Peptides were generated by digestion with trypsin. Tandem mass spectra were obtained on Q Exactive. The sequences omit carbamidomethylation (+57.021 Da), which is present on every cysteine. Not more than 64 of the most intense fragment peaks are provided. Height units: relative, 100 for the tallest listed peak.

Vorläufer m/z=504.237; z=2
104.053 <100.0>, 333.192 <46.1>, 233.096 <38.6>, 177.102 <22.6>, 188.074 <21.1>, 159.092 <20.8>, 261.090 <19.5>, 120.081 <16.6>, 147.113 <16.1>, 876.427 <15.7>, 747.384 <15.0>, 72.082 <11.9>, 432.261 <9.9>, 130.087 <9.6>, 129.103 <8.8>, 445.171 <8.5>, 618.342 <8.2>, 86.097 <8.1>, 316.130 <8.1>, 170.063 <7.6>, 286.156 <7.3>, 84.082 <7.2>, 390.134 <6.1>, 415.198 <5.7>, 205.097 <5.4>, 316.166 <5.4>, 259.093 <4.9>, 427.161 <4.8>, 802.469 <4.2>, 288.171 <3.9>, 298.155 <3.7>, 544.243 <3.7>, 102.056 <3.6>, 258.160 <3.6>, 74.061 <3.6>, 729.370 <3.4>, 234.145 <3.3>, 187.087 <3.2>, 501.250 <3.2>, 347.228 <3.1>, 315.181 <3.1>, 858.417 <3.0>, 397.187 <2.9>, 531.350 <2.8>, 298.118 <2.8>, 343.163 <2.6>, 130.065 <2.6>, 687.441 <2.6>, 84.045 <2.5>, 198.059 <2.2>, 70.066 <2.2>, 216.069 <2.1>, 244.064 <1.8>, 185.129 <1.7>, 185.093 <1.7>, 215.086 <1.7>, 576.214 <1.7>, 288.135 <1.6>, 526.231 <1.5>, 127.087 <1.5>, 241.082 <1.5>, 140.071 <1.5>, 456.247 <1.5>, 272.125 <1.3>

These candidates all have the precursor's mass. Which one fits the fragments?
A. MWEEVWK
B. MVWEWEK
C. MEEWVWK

C

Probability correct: 0.99
Peak labels:
  72.082 imm V
  84.045 imm E-H2O
  84.082 imm K-NH3
  102.056 imm E
  104.053 imm M
  129.103 y1-H2O
  130.087 y1-NH3
  147.113 y1
  159.092 imm W
  233.096 a2
  241.082 EE-H2O internal
  258.160 WV-CO internal
  259.093 EE internal
  261.090 b2
  286.156 WV internal
  288.135 EW-CO internal
  298.118 EW-H2O internal
  315.181 y2-H2O
  316.130 EW internal
  316.166 y2-NH3
  333.192 y2
  390.134 b3
  397.187 EWV-H2O internal
  415.198 EWV internal
  427.161 EEW-H2O internal
  432.261 y3
  445.171 EEW internal
  544.243 EEWV internal
  576.214 b4
  618.342 y4
  729.370 y5-H2O
  747.384 y5
  858.417 y6-H2O
  876.427 y6